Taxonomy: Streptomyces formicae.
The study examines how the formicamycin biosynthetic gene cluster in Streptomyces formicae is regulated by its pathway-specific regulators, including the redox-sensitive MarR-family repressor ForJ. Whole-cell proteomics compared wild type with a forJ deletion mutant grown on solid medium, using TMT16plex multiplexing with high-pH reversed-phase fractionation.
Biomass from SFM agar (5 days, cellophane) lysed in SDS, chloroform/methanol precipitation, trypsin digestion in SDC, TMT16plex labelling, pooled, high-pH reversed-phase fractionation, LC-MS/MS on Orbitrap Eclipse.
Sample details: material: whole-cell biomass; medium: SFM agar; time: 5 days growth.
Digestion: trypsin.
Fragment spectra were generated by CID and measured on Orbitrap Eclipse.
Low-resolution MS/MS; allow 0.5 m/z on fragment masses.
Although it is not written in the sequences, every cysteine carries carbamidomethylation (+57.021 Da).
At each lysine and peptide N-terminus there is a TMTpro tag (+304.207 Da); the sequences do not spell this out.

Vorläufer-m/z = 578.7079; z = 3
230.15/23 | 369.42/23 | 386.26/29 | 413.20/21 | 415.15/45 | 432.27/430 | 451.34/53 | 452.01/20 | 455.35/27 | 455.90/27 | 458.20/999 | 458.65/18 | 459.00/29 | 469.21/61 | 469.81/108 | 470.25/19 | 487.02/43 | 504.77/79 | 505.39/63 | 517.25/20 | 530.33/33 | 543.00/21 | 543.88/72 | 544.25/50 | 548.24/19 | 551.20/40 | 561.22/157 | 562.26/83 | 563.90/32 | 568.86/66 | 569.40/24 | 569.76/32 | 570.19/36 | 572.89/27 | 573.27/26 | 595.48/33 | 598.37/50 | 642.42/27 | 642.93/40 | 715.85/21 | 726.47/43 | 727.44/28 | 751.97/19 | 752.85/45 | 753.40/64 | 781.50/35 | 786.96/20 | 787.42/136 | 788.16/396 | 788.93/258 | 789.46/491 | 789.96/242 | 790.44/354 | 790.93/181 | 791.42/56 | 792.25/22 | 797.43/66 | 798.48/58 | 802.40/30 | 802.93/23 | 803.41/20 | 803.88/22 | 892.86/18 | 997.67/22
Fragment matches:
451.34 y1 +K
598.37 y2 +F
726.47 y3 +Q
797.43 y4 +A
455.90 y5++ +I
997.67 y6 +S
469.81 b3++ +KSI
504.77 b4++ +A
568.86 b5++ +Q
642.42 b6++ +F
Likeliest peptide: KSIAQFK
Certainty: 0.90
Formula: C62[13C]21H139N13[15N]6O19; Calculated mass: 1733.1021 Da; Error: -0.1 ppm; Intensity explained: 10%; Bond coverage: 6 of 6; From protein: Large ribosomal subunit protein uL5 (rplE, A0ABY3WDW5); Taxon: Streptomyces formicae; Residues whose order the peaks leave open: none